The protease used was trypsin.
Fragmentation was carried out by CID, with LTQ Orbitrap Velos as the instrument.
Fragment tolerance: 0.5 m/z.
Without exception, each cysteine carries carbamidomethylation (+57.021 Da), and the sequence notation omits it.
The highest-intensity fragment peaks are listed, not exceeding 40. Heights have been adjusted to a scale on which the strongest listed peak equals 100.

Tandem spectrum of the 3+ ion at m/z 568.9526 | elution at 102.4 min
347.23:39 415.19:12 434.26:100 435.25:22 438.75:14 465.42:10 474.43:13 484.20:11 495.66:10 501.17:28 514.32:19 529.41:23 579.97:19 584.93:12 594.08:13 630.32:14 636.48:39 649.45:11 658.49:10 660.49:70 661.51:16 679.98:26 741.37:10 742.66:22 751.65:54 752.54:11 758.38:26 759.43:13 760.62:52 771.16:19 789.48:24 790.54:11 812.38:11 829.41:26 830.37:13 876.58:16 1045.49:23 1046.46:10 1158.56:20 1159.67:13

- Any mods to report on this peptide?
  No, nothing to report.

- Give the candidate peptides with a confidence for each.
    ANWEEGAASELLSSLK (confident, 99%)

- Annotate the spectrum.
  y4 (434.26); y6 (660.49); y14-H2O++ (751.65); y14++ (760.62); y3 (347.23); b12++ (636.48); b4 (501.17); b13++ (679.98); b7 (758.38); b8 (829.41); y7 (789.48); y5-H2O or y11-H2O++ (529.41); b10 (1045.49); y4 isotope (435.25); b11 (1158.56); b11++ (579.97); b10-H2O++ (514.32); b15-H2O++ (771.16); y8 (876.58); y6 isotope (661.51); y8++ (438.75); b5 (630.32); b11 isotope (1159.67); b8 isotope (830.37); b7 isotope (759.43); y9++ (474.43); b8++ (415.19); b4-NH3 (484.20); b8-NH3 (812.38); y7 isotope (790.54); y13-H2O++ (658.49); b10 isotope (1046.46); y9-H2O++ (465.42); b7-NH3 (741.37)

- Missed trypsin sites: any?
  No site was missed.

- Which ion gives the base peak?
  The signal at m/z 434.26 is annotated y4: the last 4 residues (SSLK), charge 1+.

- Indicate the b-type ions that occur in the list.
  b4, b5, b7, b8, b10, b11, b12 and b13.